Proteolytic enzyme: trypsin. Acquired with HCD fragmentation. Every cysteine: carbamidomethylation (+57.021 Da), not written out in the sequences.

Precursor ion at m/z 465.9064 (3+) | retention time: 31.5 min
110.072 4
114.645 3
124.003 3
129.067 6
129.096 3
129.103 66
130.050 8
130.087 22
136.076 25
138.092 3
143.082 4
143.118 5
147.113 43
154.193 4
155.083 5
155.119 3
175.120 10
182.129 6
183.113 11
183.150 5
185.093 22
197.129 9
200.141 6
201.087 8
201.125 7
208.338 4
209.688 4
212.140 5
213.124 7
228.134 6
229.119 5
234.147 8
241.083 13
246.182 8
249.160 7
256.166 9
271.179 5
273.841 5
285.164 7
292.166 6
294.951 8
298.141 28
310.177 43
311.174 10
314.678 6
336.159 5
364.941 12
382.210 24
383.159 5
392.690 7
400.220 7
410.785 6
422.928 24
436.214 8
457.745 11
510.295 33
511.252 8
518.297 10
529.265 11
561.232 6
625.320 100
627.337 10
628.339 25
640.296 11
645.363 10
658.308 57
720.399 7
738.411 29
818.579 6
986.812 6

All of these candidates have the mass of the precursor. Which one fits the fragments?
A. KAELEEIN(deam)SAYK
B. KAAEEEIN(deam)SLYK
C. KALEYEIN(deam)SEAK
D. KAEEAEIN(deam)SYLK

B, that is, KAAEEEIN(deam)SLYK. b and y ions that find a matching peak: 3 for A, 10 for B, 2 for C and 7 for D.

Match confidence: very strong
Identified fragments:
m/z 147.113: y1
m/z 310.177: y2
m/z 510.295: y4
m/z 625.320: y5
m/z 738.411: y6
m/z 200.141: b2
m/z 271.179: b3
m/z 400.220: b4
m/z 529.265: b5
m/z 658.308: b6
m/z 129.103: y1-H2O
m/z 130.087: y1-NH3
m/z 292.166: y2-H2O
m/z 720.399: y6-H2O
m/z 182.129: b2-H2O
m/z 183.113: b2-NH3
m/z 382.210: b4-H2O
m/z 511.252: b5-H2O
m/z 640.296: b6-H2O
m/z 143.082: internal-AA
m/z 201.087: internal-AE
m/z 201.125: internal-SL
m/z 229.119: internal-IN(deam)
m/z 136.076: imm Y